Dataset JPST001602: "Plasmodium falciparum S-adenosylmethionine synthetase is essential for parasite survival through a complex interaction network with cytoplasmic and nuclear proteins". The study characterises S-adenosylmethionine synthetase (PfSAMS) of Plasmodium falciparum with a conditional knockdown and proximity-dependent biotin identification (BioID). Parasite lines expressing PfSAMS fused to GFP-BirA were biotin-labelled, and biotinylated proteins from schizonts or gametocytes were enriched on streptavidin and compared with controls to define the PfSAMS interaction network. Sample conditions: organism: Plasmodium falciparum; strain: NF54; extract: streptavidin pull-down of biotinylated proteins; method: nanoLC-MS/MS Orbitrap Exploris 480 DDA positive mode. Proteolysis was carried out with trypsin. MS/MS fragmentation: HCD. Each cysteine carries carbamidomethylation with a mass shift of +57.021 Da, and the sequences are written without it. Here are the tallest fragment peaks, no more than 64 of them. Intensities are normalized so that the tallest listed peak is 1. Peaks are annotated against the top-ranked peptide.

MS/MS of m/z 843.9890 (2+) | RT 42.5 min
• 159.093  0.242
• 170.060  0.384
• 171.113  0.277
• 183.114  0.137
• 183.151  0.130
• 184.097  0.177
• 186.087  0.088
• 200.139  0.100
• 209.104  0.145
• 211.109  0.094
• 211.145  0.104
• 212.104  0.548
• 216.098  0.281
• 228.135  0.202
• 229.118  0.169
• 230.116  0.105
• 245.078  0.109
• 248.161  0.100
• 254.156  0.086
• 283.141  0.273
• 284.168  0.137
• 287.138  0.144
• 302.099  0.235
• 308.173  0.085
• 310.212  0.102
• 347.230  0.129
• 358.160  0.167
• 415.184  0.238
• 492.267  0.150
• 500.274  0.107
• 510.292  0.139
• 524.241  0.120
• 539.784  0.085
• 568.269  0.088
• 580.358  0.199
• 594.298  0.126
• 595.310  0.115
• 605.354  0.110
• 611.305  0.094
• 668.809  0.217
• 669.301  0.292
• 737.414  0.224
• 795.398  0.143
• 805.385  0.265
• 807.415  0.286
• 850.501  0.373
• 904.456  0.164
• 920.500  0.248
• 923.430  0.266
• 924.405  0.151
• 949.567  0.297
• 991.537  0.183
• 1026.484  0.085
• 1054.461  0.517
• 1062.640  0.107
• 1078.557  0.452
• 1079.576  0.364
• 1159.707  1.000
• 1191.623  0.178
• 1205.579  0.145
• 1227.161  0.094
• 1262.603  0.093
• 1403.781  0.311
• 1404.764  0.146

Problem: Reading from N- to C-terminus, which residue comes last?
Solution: Lysine (K).

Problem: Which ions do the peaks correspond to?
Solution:
- y3, 347.230
- y4, 510.292
- y6, 737.414
- y7, 850.501
- y8, 949.567
- y10, 1159.707
- y10^2, 580.358
- y12, 1403.781
- b2, 171.113
- int PIV, 310.212
- int IDE, 358.160

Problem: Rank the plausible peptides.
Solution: GIIDEPIVLNIYSIK
Conf.: 99%
Lower-ranked matches: none found

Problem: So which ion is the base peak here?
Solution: m/z 1159.707 represents y10, namely the last 10 residues (PIVLNIYSIK), charge 1+.